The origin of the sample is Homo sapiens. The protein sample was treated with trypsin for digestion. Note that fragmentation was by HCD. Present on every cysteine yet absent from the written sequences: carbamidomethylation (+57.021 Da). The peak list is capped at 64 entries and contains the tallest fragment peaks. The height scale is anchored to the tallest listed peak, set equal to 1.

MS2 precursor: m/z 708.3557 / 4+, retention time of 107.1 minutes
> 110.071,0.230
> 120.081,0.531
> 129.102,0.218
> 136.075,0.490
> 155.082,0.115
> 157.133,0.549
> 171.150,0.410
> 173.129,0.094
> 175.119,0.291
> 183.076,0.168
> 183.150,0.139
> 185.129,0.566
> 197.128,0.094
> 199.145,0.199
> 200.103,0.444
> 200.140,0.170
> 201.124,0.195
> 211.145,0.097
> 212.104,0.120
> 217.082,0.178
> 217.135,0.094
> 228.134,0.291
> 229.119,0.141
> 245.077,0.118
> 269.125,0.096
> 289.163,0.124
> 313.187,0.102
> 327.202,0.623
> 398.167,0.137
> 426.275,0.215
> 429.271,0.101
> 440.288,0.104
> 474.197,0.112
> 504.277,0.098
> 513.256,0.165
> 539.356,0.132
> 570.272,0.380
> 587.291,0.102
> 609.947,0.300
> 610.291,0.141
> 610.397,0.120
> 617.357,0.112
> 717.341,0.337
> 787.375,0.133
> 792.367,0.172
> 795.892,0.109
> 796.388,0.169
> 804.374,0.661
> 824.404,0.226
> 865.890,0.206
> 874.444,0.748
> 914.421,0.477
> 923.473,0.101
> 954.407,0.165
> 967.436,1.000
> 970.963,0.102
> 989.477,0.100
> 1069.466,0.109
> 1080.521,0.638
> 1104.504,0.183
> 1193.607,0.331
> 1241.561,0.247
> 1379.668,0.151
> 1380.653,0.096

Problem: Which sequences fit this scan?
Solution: VVQVLATDLDEGPNGEIIYSFGSHNR (0.99)

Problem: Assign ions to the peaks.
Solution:
110.071: imm(H)
120.081: imm(F)
136.075: imm(Y)
155.082: internal GP
157.133: internal LA-CO
171.150: a2
175.119: y1
185.129: internal LA
199.145: b2
200.140: internal VQ-CO
201.124: internal DL-CO
212.104: internal PN
217.082: internal TD
228.134: internal VQ
229.119: internal DL
245.077: internal DE
269.125: internal GPN
289.163: y2
327.202: b3
398.167: internal EGPN
426.275: b4
440.288: internal VQVL
513.256: y4
539.356: b5
570.272: y5
610.397: b6
717.341: y6
787.375: y14-NH3^2
795.892: y14^2
796.388: y14^2 isotope
804.374: y7
824.404: y15^2
967.436: y8
1080.521: y9
1193.607: y10
1379.668: y12

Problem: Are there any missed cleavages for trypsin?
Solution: No.

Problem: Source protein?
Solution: Protocadherin gamma-C3 (PCDHGC3, Q9UN70), residues 263 to 288.

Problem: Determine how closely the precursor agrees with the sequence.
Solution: The computed m/z is 708.3556; the error is therefore +0.1 ppm.

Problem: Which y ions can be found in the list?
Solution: y1, y2, y4, y5, y6, y7, y8, y9, y10, y12, y14 and y15.